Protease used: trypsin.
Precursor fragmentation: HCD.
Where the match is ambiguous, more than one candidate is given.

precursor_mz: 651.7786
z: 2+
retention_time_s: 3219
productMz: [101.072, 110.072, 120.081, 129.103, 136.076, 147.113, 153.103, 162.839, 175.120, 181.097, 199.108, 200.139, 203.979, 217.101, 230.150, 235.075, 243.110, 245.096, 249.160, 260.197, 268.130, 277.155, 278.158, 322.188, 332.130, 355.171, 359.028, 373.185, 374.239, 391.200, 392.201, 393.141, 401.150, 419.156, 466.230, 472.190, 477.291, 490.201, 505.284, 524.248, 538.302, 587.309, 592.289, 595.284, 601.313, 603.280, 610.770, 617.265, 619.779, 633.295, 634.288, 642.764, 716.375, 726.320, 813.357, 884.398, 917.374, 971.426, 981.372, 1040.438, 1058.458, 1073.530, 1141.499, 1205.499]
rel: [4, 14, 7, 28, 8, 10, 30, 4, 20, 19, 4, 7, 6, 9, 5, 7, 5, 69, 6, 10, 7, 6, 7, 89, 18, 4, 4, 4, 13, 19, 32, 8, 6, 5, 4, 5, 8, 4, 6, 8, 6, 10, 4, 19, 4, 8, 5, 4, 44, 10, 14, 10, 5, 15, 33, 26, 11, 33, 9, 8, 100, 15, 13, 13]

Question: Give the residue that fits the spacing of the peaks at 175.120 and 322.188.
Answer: Difference 147.068, in line with phenylalanine (F) (residue mass 147.068).

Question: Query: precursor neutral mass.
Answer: The expression (m/z − 1.00728) × 2 evaluates to 1301.543 Da.

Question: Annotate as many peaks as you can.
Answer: 120.081: imm F, 175.120: y1, 181.097: b2-64, 217.101: a2, 235.075: int. M(ox)S, 245.096: b2, 268.130: b3-64, 322.188: y2, 332.130: b3, 401.150: b4-18, 419.156: b4, 472.190: b5-18, 490.201: b5, 524.248: y4, 595.284: y5, 619.779: precursor-64^2+, 642.764: precursor-18^2+, 726.320: y6, 813.357: y7, 884.398: y8, 917.374: b10-64, 971.426: y9, 981.372: b10, 1040.438: y10-18, 1058.458: y10, 1141.499: y11-64, 1205.499: y11

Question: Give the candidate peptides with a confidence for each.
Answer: PM(ox)SSASMASDFR
Reliability: 95%
Runners-up: P(ox)MSSASMASDFR 5%
The fragments leave the site open.

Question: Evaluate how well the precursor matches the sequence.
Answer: Against the calculated m/z of 651.7763, the error is +3.5 ppm.

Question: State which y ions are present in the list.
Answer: y1, y2, y4, y5, y6, y7, y8, y9, y10 and y11.

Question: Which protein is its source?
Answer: Sorbin and SH3 domain-containing protein 2 (SORBS2, O94875), residues 243 to 254.

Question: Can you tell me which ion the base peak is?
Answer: m/z 1058.458 is due to y10, that is, the last 10 residues (SSASMASDFR), charge 1+.